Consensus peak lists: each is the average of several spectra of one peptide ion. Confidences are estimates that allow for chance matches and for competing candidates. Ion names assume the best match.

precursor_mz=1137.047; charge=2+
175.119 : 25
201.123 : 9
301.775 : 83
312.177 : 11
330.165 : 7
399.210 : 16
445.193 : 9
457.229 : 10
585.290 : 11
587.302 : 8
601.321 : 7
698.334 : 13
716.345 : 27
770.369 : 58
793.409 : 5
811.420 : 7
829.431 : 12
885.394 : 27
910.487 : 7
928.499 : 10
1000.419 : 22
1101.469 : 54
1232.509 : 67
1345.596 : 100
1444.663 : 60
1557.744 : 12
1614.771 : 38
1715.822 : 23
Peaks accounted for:
175.119 y1
201.123 a2
312.177 y2
330.165 internal IDT
399.210 y3
445.193 internal DIDT
457.229 b4
585.290 y4
698.334 b7-H2O
716.345 b7
770.369 y6
811.420 b8-H2O
829.431 b8
885.394 y7
910.487 b9-H2O
928.499 b9
1000.419 y8
1101.469 y9
1232.509 y10
1345.596 y11
1444.663 y12
1557.744 y13
1614.771 y14
1715.822 y15
First choice: LDIDTTGLVLMTDDGQWSHR
Certainty: very strong
Modified residues: none | Matched intensity: 86% | Backbone bonds with an ion: 15 of 19 | Species: Escherichia coli | Order not fixed by the main ion series: L1-D4, G15-Q16

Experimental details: Sample organism: Escherichia coli. Method used for fragmentation: HCD.